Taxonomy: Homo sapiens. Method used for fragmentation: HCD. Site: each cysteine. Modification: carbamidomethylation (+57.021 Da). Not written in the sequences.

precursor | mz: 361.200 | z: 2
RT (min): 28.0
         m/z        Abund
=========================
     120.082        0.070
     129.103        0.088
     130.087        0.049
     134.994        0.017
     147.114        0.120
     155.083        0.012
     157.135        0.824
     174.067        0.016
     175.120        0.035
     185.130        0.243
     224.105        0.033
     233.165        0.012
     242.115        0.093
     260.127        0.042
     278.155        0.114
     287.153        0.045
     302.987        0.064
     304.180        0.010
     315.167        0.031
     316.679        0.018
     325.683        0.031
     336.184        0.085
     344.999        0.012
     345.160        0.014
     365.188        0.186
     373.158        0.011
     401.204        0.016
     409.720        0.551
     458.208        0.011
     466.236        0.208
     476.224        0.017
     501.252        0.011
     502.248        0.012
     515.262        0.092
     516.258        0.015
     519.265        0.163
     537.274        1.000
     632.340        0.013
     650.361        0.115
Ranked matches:
#1 ALATSMK - strong
Modifications: none
Theoretical neutral mass: 720.3840 Da
Backbone bonds with an ion: 6 of 6
Annotated peaks: y1+ (147.11) | y2+ (278.16) | y3+ (365.19) | y4+ (466.24) | y5+ (537.27) | y6+ (650.36) | y6++ (325.68) | b2+ (185.13) | y1-H2O+ (129.10) | y1-NH3+ (130.09) | y5-H2O+ (519.27) | y6-H2O++ (316.68) | a2+ (157.14) | int(ATS-H2O) (242.12) | int(ATS) (260.13)